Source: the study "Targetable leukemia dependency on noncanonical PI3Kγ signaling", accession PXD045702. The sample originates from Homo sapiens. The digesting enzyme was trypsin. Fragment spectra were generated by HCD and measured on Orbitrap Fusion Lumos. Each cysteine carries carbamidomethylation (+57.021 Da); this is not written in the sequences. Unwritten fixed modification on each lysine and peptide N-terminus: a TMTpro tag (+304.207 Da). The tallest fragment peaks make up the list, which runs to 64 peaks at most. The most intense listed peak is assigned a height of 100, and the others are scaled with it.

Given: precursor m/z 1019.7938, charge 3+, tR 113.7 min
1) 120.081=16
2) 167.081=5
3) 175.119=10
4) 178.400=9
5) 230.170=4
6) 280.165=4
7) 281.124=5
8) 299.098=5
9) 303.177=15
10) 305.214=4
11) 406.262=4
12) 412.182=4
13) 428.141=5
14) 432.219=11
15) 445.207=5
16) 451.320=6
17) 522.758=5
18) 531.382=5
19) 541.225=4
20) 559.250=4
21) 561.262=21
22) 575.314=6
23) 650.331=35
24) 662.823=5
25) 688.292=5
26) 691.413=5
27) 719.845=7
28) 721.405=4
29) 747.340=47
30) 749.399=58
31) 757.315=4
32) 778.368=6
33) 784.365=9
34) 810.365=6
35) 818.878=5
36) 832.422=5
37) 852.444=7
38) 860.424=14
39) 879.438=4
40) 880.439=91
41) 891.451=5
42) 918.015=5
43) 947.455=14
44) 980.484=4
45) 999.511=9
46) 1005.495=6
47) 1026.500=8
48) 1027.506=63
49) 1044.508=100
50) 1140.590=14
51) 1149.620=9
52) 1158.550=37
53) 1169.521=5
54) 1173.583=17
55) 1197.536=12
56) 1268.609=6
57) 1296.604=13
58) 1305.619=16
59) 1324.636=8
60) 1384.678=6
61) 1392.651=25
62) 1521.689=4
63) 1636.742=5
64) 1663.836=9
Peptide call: TEDVMFIS[+79.9663]DNESFNPSLWEEQR
Confidence in the match: 0.90
PTMs: phosphorylation on S8; Calculated monoisotopic mass: 3056.3435 Da; Precursor mass error: +5.2 ppm; Intensity explained: 73%; Bond coverage: 18 of 21; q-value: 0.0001; Source protein: Erbin (ERBIN, Q96RT1); Organism: Homo sapiens; Neutral mass: 3056.360 Da; Stretches of unproven order: E2-D3, S8-N10
What each peak is:
* 175.119 = y1
* 303.177 = y2
* 432.219 = y3
* 561.262 = y4
* 747.340 = y5
* 860.424 = y6
* 947.455 = y7
* 1044.508 = y8
* 522.758 = y8²⁺
* 1158.550 = y9
* 1305.619 = y10
* 1392.651 = y11
* 1521.689 = y12
* 406.262 = b1
* 650.331 = b3
* 749.399 = b4
* 880.439 = b5
* 1027.506 = b6
* 1140.590 = b7
* 1026.500 = y8-H2O
* 1324.636 = b9-H3PO4
* 721.405 = a4
* 852.444 = a5
* 999.511 = a6
* 120.081 = immonium F
* 305.214 = cleaved tag